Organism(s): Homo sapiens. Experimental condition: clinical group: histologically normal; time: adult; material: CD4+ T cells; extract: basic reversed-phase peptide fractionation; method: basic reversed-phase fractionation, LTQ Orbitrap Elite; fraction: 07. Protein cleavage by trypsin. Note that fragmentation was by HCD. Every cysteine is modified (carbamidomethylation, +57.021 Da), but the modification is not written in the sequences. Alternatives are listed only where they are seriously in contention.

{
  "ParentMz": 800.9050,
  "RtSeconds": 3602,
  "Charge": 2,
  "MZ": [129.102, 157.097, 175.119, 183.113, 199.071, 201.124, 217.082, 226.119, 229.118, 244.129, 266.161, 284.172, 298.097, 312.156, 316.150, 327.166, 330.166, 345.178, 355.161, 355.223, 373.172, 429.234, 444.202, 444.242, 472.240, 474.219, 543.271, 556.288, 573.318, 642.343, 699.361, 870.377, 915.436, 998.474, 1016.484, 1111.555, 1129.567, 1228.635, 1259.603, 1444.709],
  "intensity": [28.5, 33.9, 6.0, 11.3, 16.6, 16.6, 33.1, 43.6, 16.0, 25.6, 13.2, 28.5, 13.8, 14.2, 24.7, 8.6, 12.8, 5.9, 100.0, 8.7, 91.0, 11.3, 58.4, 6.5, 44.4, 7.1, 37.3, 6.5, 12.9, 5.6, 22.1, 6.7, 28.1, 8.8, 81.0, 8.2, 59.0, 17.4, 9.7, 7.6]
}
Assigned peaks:
mz,ion
129.102,a1
157.097,b1
199.071,int(SE-H2O)
201.124,int(EV-CO)
217.082,int(SE)
226.119,b2-H2O
229.118,int(EV)
244.129,b2
266.161,y2-H2O
284.172,y2
298.097,int(CH)
312.156,int(ITD-H2O)
316.150,int(SEV)
330.166,int(ITD)
345.178,a3
355.161,b3-H2O
373.172,b3
429.234,int(SEVI)
444.202,y3
444.242,a4
472.240,b4
543.271,y4
642.343,y5
699.361,y6
915.436,y8
998.474,y9-H2O
1016.484,y9
1111.555,y10-H2O
1129.567,y10
1228.635,y11
1444.709,y13
Call: (carb)-LSEVITDTGVVCHK, confident, 99%
PTMs: carbamylation on the N-terminus; Calculated mass: 1599.7927 Da; Mass error: +1.7 ppm; Cleavages seen: 11 of 13; From protein: Ras GTPase-activating protein 3 (RASA3, Q14644); Species: Homo sapiens